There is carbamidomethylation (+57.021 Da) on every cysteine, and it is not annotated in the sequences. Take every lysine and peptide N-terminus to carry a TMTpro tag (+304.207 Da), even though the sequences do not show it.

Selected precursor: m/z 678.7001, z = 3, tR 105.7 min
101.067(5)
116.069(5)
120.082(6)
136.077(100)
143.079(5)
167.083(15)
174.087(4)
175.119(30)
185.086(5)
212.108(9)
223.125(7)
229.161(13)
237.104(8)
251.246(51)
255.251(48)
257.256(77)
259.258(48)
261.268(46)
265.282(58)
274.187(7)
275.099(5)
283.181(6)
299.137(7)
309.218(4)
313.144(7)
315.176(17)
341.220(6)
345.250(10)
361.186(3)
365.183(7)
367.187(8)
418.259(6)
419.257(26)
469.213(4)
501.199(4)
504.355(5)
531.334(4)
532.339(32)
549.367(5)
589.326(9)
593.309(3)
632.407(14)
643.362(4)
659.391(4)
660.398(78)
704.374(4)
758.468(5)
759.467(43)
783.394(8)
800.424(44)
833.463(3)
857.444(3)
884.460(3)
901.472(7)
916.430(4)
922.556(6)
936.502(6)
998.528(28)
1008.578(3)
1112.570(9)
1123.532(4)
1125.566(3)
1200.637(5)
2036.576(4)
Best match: NIQVYNPTPNSLDVR
Certainty: almost certain
Monoisotopic mass: 2033.0866 Da | Share of listed intensity explained: 44% | Bonds covered: 11 of 14
Annotated peaks: 136.077 [Imm-Y], 175.119 [y1], 274.187 [y2], 299.137 [PNS internal], 341.220 [IQV internal], 419.257 [b1], 532.339 [b2], 589.326 [y5], 632.407 [a3], 660.398 [b3], 759.467 [b4], 783.394 [y7-NH3], 800.424 [y7], 901.472 [y8], 998.528 [y9], 1112.570 [y10]

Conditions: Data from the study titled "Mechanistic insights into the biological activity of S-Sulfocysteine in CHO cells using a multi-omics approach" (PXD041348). This one is from Cricetulus griseus. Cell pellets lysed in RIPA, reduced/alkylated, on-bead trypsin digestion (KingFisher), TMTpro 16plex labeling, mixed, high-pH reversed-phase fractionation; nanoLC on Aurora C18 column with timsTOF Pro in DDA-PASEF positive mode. Sample details: run type: fraction series; strain: CHO-K1 GS; material: cells; extract: tryptic peptides, high pH reversed-phase fraction; fraction: fraction 2. Cleaved with trypsin. Acquisition instrument: timsTOF Pro.